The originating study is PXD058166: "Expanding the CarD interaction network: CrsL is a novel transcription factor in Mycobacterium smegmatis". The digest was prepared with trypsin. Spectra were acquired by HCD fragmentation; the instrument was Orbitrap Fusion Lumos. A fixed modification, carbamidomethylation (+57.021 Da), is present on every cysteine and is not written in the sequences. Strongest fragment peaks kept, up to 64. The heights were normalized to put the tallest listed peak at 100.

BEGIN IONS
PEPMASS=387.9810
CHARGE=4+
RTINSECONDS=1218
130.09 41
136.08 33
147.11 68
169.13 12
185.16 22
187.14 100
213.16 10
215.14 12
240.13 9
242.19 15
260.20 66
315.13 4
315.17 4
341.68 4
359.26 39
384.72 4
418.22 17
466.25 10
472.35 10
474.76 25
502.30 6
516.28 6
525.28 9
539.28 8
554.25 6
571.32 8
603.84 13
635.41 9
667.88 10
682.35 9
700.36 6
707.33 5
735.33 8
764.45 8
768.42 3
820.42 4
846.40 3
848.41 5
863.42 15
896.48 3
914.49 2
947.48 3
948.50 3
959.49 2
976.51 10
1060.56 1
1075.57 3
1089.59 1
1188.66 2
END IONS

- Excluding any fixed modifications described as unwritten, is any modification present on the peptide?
  No, there is none to report.

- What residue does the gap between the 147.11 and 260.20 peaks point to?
  Gap: 113.09 | Match: leucine or isoleucine (L/I) | Residue mass: 113.08

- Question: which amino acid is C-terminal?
  K, that is, lysine.

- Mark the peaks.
  147.11 y1 +K, 260.20 y2 +L, 359.26 y3 +V, 472.35 y4 +L, 635.41 y5 +Y, 764.45 y6 +E, 603.84 y10++, 667.88 y11++ +K, 215.14 b2 +TI, 914.49 b8, 539.28 b9++ +Y, 130.09 y1-NH3, 242.19 y2-H2O, 502.30 y8-NH3++, 1188.66 y10-H2O, 768.42 b7-NH3, 384.72 b7-NH3++, 896.48 b8-H2O, 187.14 a2, 185.16 int(LV-CO), 213.16 int(LV), 315.13 int(GEQ), 315.17 int(KGE), 136.08 immonium Y

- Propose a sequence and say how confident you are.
  TIKGEQKEYLVLK
Certainty: high, 99%

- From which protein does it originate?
  RNA polymerase-binding transcription factor CarD (carD, A0R561), residues 26 to 38.

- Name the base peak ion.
  The peak at m/z 187.14 belongs to a2, i.e. the first 2 residues (TI), charge 1+, minus CO.

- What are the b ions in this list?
  b2, b8 and b9.

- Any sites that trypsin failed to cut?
  2 (after K3 and K7).